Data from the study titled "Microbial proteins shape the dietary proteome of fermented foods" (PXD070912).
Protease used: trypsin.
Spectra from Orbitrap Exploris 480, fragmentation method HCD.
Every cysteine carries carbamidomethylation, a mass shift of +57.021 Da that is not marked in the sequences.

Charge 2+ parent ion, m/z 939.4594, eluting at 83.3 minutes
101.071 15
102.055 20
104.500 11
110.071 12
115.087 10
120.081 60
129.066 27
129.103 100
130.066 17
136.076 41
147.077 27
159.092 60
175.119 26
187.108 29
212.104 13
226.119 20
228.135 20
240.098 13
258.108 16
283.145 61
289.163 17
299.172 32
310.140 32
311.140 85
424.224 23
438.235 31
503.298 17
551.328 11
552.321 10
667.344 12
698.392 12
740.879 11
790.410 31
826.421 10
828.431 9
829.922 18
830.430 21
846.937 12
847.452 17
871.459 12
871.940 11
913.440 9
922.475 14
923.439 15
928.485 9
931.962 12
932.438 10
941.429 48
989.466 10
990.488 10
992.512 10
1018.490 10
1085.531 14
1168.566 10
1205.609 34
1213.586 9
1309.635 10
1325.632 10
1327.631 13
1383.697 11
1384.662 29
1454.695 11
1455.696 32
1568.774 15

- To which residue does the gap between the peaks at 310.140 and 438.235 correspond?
  The residue mass of lysine (K) is 128.095, which matches the gap of 128.095.

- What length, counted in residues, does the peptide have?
  A total of 15 residues.

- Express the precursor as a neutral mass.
  Mass (neutral) 1876.904 Da, computed as (m/z − 1.00728) × 2.

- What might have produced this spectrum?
  FYLAGNQEQEFLKYQ [0.99]

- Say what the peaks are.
  147.077 is y1 | 310.140 is y2 | 438.235 is y3 | 698.392 is y5 | 1454.695 is y12 | 311.140 is b2 | 424.224 is b3 | 1568.774 is b13 | 129.066 is y1-H2O | 283.145 is a2 | 552.321 is internal-FLKY | 101.071 is imm. Q | 102.055 is imm. E | 120.081 is imm. F | 136.076 is imm. Y

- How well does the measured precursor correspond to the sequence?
  The error is +2.5 ppm relative to the theoretical m/z of 939.4571.